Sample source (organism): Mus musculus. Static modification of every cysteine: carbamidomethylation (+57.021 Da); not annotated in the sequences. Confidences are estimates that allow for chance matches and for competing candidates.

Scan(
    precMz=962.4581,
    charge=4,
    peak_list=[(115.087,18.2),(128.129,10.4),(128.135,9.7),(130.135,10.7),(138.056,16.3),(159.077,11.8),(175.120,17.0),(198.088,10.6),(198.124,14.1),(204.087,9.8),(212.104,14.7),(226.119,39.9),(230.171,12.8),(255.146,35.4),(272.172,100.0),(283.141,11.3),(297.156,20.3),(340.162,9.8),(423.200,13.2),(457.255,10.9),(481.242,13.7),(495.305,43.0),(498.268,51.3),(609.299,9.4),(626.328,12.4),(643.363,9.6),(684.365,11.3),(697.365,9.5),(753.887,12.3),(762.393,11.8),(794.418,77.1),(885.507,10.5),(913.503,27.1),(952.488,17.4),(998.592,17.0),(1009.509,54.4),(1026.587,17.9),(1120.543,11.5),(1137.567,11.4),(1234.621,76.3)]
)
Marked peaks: none made
Ranked matches: no confident match
Precursor neutral mass: 3845.803 Da